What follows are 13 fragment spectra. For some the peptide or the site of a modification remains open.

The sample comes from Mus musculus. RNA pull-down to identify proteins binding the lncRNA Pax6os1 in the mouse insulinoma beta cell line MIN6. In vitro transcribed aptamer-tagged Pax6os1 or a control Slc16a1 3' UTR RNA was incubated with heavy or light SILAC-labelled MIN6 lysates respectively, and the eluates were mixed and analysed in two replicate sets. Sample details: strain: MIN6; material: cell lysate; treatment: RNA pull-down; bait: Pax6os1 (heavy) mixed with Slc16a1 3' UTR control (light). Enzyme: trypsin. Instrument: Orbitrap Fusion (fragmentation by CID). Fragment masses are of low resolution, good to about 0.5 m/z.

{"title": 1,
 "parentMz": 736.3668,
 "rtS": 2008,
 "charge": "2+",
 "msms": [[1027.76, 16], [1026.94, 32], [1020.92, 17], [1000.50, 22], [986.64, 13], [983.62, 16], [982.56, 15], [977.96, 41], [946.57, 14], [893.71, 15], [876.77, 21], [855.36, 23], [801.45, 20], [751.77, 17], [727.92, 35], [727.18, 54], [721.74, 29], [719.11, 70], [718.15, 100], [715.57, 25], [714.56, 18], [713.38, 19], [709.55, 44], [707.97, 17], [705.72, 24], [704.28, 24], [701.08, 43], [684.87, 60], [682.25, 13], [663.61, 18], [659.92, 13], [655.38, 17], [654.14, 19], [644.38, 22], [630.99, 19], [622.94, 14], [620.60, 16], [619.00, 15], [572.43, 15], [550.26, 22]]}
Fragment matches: nothing assigned
Proposed peptide: unknown

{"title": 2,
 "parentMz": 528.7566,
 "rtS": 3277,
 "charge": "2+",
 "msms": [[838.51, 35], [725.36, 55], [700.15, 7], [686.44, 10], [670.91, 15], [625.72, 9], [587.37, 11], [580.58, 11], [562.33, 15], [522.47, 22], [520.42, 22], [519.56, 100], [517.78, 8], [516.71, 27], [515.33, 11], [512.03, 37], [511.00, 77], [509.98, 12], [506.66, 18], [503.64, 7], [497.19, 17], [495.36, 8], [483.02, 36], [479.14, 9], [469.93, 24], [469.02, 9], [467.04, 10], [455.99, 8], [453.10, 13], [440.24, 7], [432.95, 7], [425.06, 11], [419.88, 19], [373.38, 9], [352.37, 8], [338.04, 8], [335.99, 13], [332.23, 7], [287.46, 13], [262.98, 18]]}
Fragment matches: y4 at 562.33 | y5 at 725.36 | y6 at 838.51 | y6^2 at 419.88 | b4 at 495.36 | parent-H2O^2 at 519.56
Proposed peptide: FAIYETM(ox)R(+10)
Confidence: 99%
Calculated monoisotopic mass: 1055.4985 Da
From protein: Mitochondrial dicarboxylate carrier (Slc25a10, Q9QZD8)
Order not fixed by the main ion series: F1-A2, E5-R8

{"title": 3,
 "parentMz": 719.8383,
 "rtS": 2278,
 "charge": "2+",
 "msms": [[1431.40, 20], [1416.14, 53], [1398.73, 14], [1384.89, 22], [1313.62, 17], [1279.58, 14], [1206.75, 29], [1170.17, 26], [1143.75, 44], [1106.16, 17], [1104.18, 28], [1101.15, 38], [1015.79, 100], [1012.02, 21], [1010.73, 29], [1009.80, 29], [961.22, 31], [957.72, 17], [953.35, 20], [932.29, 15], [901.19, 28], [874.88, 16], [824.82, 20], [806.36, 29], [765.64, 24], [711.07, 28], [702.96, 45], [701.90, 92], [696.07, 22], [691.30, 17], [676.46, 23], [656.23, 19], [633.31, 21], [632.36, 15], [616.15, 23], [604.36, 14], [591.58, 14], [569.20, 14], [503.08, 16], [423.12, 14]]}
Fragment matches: y7 at 806.36 | y8 at 953.35 | b7 at 633.31 | b7-NH3 at 616.15 | parent-H2O^2 at 711.07
Proposed peptide: TGQAAGFSYTDANK(+8)
Confidence: 50%

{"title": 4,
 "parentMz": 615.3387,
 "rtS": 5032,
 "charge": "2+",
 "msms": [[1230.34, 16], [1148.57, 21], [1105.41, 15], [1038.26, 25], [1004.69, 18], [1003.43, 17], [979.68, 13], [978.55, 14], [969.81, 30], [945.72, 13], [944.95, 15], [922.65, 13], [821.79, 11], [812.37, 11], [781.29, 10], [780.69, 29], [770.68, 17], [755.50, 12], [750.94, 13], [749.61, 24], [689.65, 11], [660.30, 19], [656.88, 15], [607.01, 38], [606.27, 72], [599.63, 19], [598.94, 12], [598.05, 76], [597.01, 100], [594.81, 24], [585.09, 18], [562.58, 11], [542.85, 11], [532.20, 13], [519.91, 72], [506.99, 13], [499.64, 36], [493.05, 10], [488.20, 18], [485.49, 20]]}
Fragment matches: nothing assigned
Proposed peptide: no peptide assigned

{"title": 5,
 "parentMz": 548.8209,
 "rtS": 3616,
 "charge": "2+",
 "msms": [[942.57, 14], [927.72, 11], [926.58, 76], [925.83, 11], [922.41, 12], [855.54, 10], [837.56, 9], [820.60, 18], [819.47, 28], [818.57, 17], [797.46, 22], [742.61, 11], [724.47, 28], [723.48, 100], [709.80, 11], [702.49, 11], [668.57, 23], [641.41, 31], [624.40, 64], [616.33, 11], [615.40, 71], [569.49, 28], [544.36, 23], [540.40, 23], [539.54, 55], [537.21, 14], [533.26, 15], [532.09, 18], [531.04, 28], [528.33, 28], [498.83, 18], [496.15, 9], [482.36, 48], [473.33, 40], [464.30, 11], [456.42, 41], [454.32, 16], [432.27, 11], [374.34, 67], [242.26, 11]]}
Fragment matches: y2 at 242.26 | y4 at 456.42 | y5 at 569.49 | y6 at 668.57 | y7 at 797.46 | y8 at 926.58 | b5 at 528.33 | b6 at 641.41 | b7 at 742.61 | b8 at 855.54 | b9 at 942.57 | b8-H2O at 837.56 | parent-H2O^2 at 539.54 | y8 iso1 at 927.72
Proposed peptide: AVEEVITISK(+8)
Confidence: 99%
Calculated monoisotopic mass: 1095.6267 Da
From protein: Neurofilament medium polypeptide (Nefm, P08553)
Order not fixed by the main ion series: A1-V2

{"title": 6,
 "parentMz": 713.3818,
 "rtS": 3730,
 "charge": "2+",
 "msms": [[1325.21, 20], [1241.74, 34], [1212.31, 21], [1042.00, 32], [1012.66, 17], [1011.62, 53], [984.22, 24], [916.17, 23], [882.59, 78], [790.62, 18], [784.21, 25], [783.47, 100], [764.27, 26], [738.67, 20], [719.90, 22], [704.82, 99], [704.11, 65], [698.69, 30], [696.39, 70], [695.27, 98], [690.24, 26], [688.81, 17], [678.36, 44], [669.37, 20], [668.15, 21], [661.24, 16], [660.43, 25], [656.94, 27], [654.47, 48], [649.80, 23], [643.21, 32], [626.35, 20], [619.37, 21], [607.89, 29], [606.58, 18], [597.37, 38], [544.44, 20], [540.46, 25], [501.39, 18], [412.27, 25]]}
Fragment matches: y3 at 412.27 | y4 at 540.46 | y5 at 654.47 | y6 at 783.47 | y7 at 882.59 | y8 at 1011.62 | y10^2 at 606.58 | y11^2 at 656.94 | b5 at 544.44 | b11 at 1241.74 | parent-H2O^2 at 704.82 | y8 iso1 at 1012.66
Proposed peptide: ITSLEVENQNLR(+10)
Confidence: 99%
Calculated monoisotopic mass: 1424.7499 Da
From protein: Elongation factor 1-delta (Eef1d, P57776)
Order not fixed by the main ion series: S3-L4, N10-L11

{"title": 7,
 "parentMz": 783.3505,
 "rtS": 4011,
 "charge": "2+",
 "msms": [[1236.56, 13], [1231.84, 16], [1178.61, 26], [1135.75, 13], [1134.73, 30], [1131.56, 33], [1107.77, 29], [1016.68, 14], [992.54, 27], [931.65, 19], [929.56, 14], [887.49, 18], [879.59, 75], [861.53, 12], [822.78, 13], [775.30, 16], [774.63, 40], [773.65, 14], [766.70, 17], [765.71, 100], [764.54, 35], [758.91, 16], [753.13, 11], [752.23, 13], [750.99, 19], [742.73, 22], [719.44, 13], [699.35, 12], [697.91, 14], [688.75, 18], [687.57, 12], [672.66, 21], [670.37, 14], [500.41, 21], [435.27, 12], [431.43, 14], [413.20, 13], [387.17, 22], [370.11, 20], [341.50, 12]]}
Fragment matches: y3 at 435.27 | y6 at 764.54 | y7 at 879.59 | y8 at 992.54 | y9 at 1107.77 | y10 at 1178.61 | y12^2 at 697.91 | b7 at 687.57 | b9 at 931.65 | b11 at 1131.56 | y7-H2O at 861.53 | b4-H2O at 370.11 | b7-NH3 at 670.37 | a5 or y7-H2O^2 at 431.43 | parent-H2O^2 at 774.63 | parent-NH3^2 at 775.30
Proposed peptide: NGSEADIDESLYSR(+10)
Confidence: 99%
Calculated monoisotopic mass: 1564.6881 Da
From protein: Ubiquitin-like modifier-activating enzyme 1 (Uba1, Q02053)
Order not fixed by the main ion series: N1-G2, S3-E4, S10-L11, Y12-R14

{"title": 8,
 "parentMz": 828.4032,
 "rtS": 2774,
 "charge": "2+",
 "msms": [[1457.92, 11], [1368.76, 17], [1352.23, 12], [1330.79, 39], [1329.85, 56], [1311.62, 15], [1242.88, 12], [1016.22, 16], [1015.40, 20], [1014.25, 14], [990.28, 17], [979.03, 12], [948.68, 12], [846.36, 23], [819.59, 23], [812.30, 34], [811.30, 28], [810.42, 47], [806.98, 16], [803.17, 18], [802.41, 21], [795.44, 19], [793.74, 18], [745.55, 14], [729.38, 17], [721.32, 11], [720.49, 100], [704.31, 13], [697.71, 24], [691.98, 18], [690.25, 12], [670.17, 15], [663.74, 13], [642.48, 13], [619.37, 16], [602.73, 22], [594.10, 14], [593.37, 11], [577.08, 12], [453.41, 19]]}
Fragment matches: y4 at 453.41 | y6 at 745.55 | y7 at 846.36 | y12 at 1329.85 | y13 at 1457.92 | y13^2 at 729.38 | b8 at 810.42 | y12-H2O at 1311.62 | y13-H2O^2 at 720.49 | parent-H2O^2 at 819.59 | b8 iso1 at 811.30 | y12 iso1 at 1330.79
Proposed peptide: TPQPEEGATYEGIQK(+8)
Confidence: 60%

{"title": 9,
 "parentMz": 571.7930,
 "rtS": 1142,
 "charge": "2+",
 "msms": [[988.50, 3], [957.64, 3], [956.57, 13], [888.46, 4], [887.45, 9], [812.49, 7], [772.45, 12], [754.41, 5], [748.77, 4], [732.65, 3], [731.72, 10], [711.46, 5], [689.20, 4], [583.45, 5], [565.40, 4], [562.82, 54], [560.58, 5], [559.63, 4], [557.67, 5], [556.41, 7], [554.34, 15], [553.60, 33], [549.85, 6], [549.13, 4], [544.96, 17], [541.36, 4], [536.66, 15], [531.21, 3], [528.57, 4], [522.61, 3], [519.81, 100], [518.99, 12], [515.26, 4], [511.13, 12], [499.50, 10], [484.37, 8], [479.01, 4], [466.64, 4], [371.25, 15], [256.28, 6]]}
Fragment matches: y2 at 256.28 | y3 at 371.25 | y4 at 484.37 | y5 at 583.45 | y6 at 711.46 | y7 at 812.49 | y9 at 956.57 | y9^2 at 479.01 | y10^2 at 536.66 | b8 at 772.45 | b9 at 887.45 | b10 at 988.50 | y5-H2O at 565.40 | b8-H2O at 754.41 | parent-H2O^2 at 562.82 | b9 iso1 at 888.46 | y9 iso1 at 957.64
Proposed peptide: ADGSTQVIDTK(+8)
Confidence: 99%
Calculated monoisotopic mass: 1141.5706 Da
From protein: Dihydrolipoyl dehydrogenase, mitochondrial (Dld, O08749)
Order not fixed by the main ion series: G3-S4

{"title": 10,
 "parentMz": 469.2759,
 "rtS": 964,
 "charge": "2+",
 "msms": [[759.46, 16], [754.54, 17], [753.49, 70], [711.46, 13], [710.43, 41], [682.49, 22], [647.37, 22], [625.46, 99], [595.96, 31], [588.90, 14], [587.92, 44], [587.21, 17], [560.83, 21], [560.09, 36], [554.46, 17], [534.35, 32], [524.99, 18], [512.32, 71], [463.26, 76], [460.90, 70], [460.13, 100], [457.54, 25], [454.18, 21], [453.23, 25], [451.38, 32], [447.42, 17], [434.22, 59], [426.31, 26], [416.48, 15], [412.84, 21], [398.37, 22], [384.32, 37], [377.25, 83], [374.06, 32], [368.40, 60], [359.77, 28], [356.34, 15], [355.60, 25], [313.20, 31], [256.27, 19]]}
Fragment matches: y2 at 256.27 | y3 at 384.32 | y4 at 512.32 | y5 at 625.46 | y6 at 753.49 | y6^2 at 377.25 | y7^2 at 412.84 | b3 at 313.20 | b4 at 426.31 | b5 at 554.46 | b6 at 682.49 | a4 at 398.37 | parent-H2O^2 at 460.13 | y6 iso1 at 754.54
Proposed peptide: LAQIQQAR(+10)
Confidence: 99%
Calculated monoisotopic mass: 936.5380 Da
From protein: Double-stranded RNA-binding protein Staufen homolog 2 (Stau2, Q8CJ67)
Order not fixed by the main ion series: A7-R8

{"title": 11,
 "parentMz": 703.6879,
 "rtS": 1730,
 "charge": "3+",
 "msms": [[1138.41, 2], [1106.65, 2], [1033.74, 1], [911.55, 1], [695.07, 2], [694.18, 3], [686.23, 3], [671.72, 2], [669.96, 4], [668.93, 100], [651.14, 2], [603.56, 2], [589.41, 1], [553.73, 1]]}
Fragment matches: nothing assigned
Proposed peptide: no confident match

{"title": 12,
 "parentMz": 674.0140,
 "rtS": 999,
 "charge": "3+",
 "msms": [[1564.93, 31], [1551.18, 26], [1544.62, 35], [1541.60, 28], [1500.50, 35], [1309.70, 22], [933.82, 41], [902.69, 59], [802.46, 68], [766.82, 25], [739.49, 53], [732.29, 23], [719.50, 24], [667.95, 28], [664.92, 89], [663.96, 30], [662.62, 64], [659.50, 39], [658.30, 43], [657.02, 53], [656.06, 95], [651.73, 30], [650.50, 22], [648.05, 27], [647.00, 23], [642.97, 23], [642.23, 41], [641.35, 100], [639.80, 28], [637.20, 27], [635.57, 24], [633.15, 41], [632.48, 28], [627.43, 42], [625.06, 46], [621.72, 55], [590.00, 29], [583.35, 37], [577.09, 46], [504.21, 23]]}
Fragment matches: y5 at 583.35 | y7 at 739.49 | y14^2 at 766.82 | y15^2 at 802.46 | y17^2 at 902.69 | b11^2 at 577.09 | b12^2 at 641.35 | b14^2 at 719.50 | b18^2 at 933.82 | b12-H2O^2 at 632.48 | b10-NH3^2 or b10-H2O^2 at 504.21 | y12-H2O^2 or y12-NH3^2 at 637.20 | parent-H2O^3 at 667.95
Proposed peptide: TDTVANQGTK(+8)QEGVSNQVK(+8)
Confidence: 90%
Calculated monoisotopic mass: 2019.0204 Da
From protein: Ribosome-binding protein 1 (Rrbp1, Q99PL5)
Order not fixed by the main ion series: T1-D2, T3-V4, N6-Q11, G13-V14, S15-V18

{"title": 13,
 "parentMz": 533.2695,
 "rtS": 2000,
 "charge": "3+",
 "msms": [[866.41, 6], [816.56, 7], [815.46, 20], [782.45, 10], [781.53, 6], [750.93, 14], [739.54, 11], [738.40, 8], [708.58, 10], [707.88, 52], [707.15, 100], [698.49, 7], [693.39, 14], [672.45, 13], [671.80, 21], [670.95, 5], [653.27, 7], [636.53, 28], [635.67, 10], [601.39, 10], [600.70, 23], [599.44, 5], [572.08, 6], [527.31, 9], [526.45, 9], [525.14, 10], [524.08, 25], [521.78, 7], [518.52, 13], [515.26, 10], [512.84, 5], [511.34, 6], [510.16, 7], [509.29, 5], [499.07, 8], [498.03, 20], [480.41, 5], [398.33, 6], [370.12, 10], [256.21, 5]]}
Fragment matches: nothing assigned
Proposed peptide: unidentified